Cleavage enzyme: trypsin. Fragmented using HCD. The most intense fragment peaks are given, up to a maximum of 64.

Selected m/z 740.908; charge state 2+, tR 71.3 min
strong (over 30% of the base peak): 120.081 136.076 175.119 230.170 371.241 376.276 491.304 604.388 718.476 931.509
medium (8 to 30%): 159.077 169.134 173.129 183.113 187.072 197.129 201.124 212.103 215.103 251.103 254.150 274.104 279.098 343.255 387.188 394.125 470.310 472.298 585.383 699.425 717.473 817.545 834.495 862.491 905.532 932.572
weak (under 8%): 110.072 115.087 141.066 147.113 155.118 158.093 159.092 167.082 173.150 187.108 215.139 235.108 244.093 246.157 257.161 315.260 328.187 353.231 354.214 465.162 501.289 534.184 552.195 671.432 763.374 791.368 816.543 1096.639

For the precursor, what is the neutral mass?
From (m/z − 1.00728) × 2 we get 1479.801 Da.

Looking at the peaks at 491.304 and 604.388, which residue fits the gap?
Observed difference: 113.084. Matching residue: leucine or isoleucine (L/I). Residue mass: 113.084.

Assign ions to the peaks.
136.076 -> immonium Y, 173.129 -> a2, 183.113 -> b2-H2O, 201.124 -> b2, 230.170 -> whole tag, 254.150 -> b3-H2O, 274.104 -> int. SAD, 328.187 -> int. DVL, 376.276 -> y1, 387.188 -> b4, 394.125 -> int. DYD, 465.162 -> int. ADYD, 491.304 -> y2, 604.388 -> y3, 717.473 -> y4, 816.543 -> y5

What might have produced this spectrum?
ISADYDVLLDK(+229.16) 99%

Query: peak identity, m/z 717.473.
At m/z 717.473: y4, corresponding to the last 4 residues (LLDK), charge 1+.

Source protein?
Thioredoxin-dependent peroxide reductase, mitochondrial (Prx3, Q9VEJ0), residues 145 to 155.

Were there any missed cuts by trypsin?
None were missed.

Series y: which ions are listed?
y1, y2, y3, y4 and y5.